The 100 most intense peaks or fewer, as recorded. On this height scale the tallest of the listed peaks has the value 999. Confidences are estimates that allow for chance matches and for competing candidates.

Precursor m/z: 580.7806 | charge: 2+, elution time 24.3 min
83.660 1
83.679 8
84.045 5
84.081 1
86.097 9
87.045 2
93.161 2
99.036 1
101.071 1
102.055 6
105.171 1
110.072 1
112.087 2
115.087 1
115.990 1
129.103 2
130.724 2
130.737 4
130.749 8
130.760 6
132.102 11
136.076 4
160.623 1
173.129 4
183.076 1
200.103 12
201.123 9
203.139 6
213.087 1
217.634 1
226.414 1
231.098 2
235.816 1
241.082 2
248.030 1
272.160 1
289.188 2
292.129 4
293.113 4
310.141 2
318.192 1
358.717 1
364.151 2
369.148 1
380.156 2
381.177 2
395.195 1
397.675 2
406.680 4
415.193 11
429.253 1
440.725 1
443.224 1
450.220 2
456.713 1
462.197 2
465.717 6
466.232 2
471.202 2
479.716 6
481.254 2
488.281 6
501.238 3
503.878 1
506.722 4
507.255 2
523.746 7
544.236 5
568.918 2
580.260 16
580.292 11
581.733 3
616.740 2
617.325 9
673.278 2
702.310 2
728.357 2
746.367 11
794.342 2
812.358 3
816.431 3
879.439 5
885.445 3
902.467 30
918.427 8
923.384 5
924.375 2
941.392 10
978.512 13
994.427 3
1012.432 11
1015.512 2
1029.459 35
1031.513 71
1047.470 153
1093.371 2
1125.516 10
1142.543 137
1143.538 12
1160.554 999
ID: EEREEREAL (0.90)
Formula: C46H77N15O20 | Calculated monoisotopic mass: 1159.5469 Da | Mass error: -0.2 ppm | Matched intensity: 71% | Bond coverage: 7 of 8 | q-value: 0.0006 | Source protein: UBX domain-containing protein 1 (UBXN1, Q04323) | Protein positions: 110-118 | Measured neutral mass: 1159.547 Da
Fragment ions:
ion	m/z
imm. E-H2O	84.045
imm. L/I	86.097
a1	102.055
imm. R-NH3	112.087
y1	132.102
y2	203.139
a2	231.098
b2-H2O	241.082
b6-NH3^2	406.680
b3	415.193
y7-NH3^2	443.224
b7-NH3^2	471.202
b7^2	479.716
y4	488.281
b8-NH3^2	506.722
y8-H2O^2	507.255
b4	544.236
y5	617.325
b5	673.278
y6-H2O	728.357
y6	746.367
b6-NH3	812.358
y7-NH3	885.445
y7	902.467
b7-NH3	941.392
b8-NH3	1012.432
b8	1029.459
y8	1031.513
p	1160.554

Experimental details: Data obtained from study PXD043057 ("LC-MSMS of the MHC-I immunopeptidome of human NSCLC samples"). The sample is from Homo sapiens. Experimental condition: material: lung tumor tissue; clinical group: non-small cell lung carcinoma; extract: MHC class I immunoprecipitation (W6/32), eluted peptides. No protease step here; the peptides were measured undigested. Acquired on orbitrap.